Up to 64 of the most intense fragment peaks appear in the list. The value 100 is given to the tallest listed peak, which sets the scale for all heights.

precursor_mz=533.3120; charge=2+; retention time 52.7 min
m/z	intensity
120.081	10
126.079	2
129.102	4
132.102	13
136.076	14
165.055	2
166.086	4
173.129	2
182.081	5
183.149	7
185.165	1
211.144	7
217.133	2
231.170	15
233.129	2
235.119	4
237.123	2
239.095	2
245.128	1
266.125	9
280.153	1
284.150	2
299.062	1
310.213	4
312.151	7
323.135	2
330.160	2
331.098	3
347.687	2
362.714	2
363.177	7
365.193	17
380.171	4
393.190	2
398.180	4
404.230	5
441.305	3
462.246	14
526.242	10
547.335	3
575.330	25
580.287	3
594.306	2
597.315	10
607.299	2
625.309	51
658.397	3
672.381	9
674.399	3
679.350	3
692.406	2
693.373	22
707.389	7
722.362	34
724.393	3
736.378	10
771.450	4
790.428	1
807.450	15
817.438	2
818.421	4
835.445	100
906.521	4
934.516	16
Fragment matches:
y1 +L: 132.102
y2 +V: 231.170
y4 +PL: 441.305
b3 +YPH: 398.180
b4 +Q: 526.242
b5 +V: 625.309
b6 +P: 722.362
b7 +L: 835.445
b8 +V: 934.516
b3-H2O: 380.171
b5-H2O: 607.299
b7-H2O: 817.438
b7-NH3: 818.421
a2: 233.129
a5: 597.315
a7: 807.450
a8: 906.521
internal PL-CO: 183.149
internal PL: 211.144
internal PH: 235.119
internal HQ: 266.125
internal VPL: 310.213
internal PHQ: 363.177
internal HQV: 365.193
internal PHQV: 462.246
internal PHQVPL: 672.381
Y immonium: 136.076
Candidates:
1. YPHQVPLVL (very strong)
Modified residues: none; Calculated monoisotopic mass: 1064.6019 Da; Share of listed intensity explained: 71%; Bond coverage: 6 of 8; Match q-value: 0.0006; Organism: Homo sapiens; Observed mass: 1064.609 Da; Residues the ladder does not order: Y1-H3

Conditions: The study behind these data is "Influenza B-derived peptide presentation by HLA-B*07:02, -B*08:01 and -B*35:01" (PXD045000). The sample comes from Homo sapiens. Recorded for this sample: strain: C1R.B*35:01; material: B-lymphoblastoid cells; genotype: transfected with HLA-B*35:01; treatment: uninfected; extract: HLA class I peptides immunopurified with W6/32 antibody; fraction: pool 5. These are peptides measured without any protease digest. Data acquired on Q Exactive.